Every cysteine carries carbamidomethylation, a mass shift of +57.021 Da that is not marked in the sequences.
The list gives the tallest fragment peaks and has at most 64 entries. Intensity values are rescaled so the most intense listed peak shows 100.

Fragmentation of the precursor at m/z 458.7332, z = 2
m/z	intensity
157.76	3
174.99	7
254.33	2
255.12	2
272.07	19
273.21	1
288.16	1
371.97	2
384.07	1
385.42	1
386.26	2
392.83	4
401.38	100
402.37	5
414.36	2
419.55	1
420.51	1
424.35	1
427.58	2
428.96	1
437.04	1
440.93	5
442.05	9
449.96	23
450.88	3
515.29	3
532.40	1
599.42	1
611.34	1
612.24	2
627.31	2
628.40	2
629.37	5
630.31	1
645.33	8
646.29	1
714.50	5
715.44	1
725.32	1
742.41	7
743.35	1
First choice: DRNENIR, almost certain, 99%
Molecular formula: C35H61N15O14
Precursor error: -0.4 ppm
Backbone bonds with an ion: 5 of 6
Stretches of unproven order: N3-E4
Marked peaks:
174.99,y1
272.07,b2
371.97,b6++
401.38,y6++
449.96,prec-H2O++
515.29,b4
628.40,y5-NH3
629.37,b5
630.31,b5 13C
645.33,y5
646.29,y5 13C
714.50,a6
742.41,b6
743.35,b6 13C

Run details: The analysed material came from Saccharomyces cerevisiae. Experimental condition: material: cell extract; extract: biotin switch avidin pull-down, SDS-PAGE, trypsin digest. Proteins were subjected to digestion with trypsin. MS instrument: LTQ Orbitrap XL | fragmentation: CID. Fragment masses are of low resolution, good to about 0.5 m/z.